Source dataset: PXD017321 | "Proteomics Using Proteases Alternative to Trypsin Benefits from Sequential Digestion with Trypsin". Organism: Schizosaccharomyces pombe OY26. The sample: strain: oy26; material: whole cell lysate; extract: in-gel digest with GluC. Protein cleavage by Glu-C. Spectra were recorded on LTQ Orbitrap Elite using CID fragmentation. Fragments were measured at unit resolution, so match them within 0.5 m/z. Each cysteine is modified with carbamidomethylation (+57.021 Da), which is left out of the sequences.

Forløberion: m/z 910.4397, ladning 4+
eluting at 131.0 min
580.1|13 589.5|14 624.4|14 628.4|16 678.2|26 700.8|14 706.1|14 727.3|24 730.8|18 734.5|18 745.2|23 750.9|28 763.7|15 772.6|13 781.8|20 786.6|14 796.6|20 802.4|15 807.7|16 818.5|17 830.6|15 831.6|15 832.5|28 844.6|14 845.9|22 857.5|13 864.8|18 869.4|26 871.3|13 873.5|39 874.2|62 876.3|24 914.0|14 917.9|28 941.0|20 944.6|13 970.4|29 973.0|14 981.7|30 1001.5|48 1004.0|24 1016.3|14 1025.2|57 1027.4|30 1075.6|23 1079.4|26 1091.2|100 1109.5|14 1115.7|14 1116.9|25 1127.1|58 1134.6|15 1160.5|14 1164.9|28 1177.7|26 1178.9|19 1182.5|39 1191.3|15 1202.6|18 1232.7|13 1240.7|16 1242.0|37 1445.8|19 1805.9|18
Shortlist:
1) AGADVVDVATDSMSGLTSQPSFGAVLASVDGTDKQLE	90%
Modified residues: none | Molecular formula: C153H248N40O60S | Theoretical neutral mass: 3637.7305 Da | Error: -0.2 ppm | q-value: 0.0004 | From protein: Pyruvate carboxylase (pyr1, Q9UUE1) | Location: 795-831
Fragment assignments: 1091.2 y_10, 1025.2 y_20^2, 1182.5 b_25^2, 981.7 y_19^2, 727.3 b_8, 1004.0 y_9, 1075.6 y_21^2, 1160.5 y_23^2, 871.3 a_10